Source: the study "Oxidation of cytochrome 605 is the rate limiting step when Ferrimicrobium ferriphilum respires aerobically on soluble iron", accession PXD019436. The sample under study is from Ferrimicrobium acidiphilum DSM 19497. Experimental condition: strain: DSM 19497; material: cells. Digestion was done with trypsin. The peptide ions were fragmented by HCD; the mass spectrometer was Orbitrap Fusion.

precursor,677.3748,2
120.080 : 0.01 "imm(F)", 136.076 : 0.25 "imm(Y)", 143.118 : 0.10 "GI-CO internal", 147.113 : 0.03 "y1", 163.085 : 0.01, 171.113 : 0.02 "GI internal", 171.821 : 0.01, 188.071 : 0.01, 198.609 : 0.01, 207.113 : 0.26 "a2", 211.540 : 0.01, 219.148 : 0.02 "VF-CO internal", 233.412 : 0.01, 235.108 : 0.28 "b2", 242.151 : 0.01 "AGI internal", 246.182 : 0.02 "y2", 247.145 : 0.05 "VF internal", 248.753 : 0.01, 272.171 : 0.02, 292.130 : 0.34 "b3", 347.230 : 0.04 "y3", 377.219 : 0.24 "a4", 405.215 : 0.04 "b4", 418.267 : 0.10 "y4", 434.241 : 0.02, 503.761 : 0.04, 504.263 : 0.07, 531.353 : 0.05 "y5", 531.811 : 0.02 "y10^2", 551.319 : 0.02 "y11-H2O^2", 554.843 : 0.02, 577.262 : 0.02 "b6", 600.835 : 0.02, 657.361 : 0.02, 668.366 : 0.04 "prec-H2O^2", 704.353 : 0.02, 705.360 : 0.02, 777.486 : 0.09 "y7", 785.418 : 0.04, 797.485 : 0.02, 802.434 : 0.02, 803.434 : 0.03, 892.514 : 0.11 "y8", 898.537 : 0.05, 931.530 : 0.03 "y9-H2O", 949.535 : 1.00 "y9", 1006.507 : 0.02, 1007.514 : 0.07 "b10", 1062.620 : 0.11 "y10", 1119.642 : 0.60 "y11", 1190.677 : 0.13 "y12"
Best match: YAGIGDVFIATVK (99%)
Chemical formula: C64H100N14O18
Bond coverage: 11 of 12
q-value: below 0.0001
From protein: Large ribosomal subunit protein uL14 (rplN, A0A0D8FYR2)
Organism: Ferrimicrobium acidiphilum
Neutral mass: 1352.735 Da
Order not shown by the fragments: V7-F8